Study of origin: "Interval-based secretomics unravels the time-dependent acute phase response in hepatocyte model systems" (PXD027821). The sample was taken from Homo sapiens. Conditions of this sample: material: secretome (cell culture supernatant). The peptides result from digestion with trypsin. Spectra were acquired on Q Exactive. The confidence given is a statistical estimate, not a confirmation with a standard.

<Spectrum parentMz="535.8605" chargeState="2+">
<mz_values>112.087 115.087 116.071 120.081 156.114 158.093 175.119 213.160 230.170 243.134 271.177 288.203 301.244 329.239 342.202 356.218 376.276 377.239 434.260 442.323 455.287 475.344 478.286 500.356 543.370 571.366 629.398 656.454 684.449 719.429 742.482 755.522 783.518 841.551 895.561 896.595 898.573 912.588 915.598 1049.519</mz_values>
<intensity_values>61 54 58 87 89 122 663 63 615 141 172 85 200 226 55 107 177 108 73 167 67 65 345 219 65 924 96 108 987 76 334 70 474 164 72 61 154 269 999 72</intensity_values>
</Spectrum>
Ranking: {"(+229.16)-VLELVLR": 0.99}
Elemental formula: C47[13C]4H92N11[15N]O12
Calculated mass: 1069.7062 Da
Mass error: +0.2 ppm
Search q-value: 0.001
Neutral mass: 1069.706 Da
Annotated peaks: {"112.087": "Imm-R-NH3", "158.093": "y1-NH3", "175.119": "y1", "213.160": "internal-LV", "230.170": "cleaved tag", "243.134": "internal-LE", "271.177": "y2-NH3", "288.203": "y2", "301.244": "a1", "329.239": "b1", "342.202": "internal-ELV", "356.218": "internal-LEL", "442.323": "b2", "455.287": "internal-LELV", "500.356": "y4", "543.370": "a3", "571.366": "b3", "629.398": "y5", "656.454": "a4", "684.449": "b4", "742.482": "y6", "755.522": "a5", "783.518": "b5", "896.595": "b6"}